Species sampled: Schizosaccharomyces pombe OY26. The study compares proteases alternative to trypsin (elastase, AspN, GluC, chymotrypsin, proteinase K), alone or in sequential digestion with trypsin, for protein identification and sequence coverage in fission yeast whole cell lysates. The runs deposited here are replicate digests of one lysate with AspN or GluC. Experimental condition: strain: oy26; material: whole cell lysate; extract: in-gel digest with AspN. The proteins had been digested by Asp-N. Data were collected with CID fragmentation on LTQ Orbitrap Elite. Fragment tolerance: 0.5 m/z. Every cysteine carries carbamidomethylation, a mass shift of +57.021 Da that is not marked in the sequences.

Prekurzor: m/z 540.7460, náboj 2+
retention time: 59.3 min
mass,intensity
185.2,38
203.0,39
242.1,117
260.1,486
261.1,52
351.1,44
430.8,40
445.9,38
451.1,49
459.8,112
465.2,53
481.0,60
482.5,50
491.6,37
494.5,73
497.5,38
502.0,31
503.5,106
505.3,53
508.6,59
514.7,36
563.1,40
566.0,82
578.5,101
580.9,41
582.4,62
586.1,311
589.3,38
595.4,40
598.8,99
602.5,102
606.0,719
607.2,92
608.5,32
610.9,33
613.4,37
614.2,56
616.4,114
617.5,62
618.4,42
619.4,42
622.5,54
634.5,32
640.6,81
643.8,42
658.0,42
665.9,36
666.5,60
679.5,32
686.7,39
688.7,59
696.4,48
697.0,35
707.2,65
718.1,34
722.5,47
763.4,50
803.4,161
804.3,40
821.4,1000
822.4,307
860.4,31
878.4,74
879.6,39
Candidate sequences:
- DSDFKEVPSG - 0.99
Theoretical neutral mass: 1079.4771 Da
Mass error: +0.3 ppm
Backbone bonds with an ion: 6 of 9
Neutral mass: 1079.477 Da
Order taken from the database: D1-S2, K5-V7
Assignments:
| m/z | ion |
|---|---|
| 821.4 | b7 |
| 260.1 | y3 |
| 822.4 | b7 isotope |
| 803.4 | b7-H2O |
| 242.1 | y3-H2O |
| 616.4 | y6 |
| 459.8 | b8 2+ |
| 503.5 | b9 2+ |
| 878.4 | y8 |
| 465.2 | b4 |
| 763.4 | y7 |
| 879.6 | y8 isotope |
| 203.0 | b2 |
| 185.2 | b2-H2O |
| 860.4 | y8-H2O |